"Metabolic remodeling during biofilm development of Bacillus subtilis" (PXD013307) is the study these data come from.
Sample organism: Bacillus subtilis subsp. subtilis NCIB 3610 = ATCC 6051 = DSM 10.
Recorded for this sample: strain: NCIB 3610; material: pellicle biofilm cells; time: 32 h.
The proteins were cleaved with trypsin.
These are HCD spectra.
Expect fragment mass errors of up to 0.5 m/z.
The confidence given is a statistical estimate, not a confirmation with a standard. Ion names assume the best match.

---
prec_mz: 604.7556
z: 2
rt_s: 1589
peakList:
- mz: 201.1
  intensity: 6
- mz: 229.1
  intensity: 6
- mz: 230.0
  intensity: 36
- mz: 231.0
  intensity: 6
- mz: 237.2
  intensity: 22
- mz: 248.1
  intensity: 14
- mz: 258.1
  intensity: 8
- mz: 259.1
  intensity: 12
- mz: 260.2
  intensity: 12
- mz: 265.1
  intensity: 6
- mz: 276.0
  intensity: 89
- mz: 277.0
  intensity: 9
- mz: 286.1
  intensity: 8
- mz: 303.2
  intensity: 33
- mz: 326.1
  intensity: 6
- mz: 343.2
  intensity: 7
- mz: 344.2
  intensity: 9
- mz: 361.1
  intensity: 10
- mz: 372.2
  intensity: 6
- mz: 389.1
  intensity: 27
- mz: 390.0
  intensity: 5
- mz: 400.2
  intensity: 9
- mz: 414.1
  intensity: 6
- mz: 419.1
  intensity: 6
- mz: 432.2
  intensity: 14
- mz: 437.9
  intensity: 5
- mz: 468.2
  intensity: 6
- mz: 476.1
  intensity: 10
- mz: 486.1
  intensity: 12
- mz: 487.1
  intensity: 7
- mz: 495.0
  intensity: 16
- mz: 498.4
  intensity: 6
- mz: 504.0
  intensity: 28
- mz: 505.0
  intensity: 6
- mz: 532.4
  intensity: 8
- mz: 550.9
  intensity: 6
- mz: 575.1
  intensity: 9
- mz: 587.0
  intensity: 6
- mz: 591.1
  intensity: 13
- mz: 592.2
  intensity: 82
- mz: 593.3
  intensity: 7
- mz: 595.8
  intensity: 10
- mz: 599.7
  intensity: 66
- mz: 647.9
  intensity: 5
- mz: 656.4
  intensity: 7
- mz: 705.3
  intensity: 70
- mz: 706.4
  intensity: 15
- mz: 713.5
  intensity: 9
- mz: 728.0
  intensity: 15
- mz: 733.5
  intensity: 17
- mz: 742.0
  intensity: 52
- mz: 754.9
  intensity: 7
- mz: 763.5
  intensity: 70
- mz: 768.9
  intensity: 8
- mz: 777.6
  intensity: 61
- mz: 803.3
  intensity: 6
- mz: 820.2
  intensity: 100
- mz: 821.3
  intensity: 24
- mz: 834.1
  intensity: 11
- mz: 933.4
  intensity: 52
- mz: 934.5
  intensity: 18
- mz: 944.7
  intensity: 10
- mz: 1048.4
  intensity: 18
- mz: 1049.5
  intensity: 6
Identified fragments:
| m/z | ion |
|---|---|
| 303.2 | y2 +QR |
| 432.2 | y3 +E |
| 592.2 | y4 +C(+57.02) |
| 705.3 | y5 +I |
| 820.2 | y6 +D |
| 933.4 | y7 +L |
| 1048.4 | y8 +D |
| 276.0 | b2 +C(+57.02)D |
| 389.1 | b3 +L |
| 504.0 | b4 +D |
| 286.1 | y2-NH3 |
| 414.1 | y3-H2O |
| 575.1 | y4-NH3 |
| 344.2 | y5-H2O 2+ |
| 803.3 | y6-NH3 |
| 258.1 | b2-H2O |
| 486.1 | b4-H2O |
| 248.1 | a2 |
| 361.1 | a3 |
| 595.8 | p-H2O 2+ |
| 390.0 | b3 M+1 |
| 505.0 | b4 M+1 |
| 593.3 | y4 M+1 |
| 706.4 | y5 M+1 |
| 821.3 | y6 M+1 |
| 934.5 | y7 M+1 |
| 1049.5 | y8 M+1 |
Top candidate: C(+57.02)DLDIC(+57.02)EQR
Confidence in the match: confident, 99%
Mods: carbamidomethylation on C1 and carbamidomethylation on C6
Formula: C46H77N15O19S2
Precursor mass error: +0.4 ppm
Bond coverage: 7 of 8
From protein: Probable adenylyl-sulfate kinase (cysC, O34577)
Position in protein: 132-140
Neutral mass: 1207.497 Da
Order not fixed by the main ion series: Q8-R9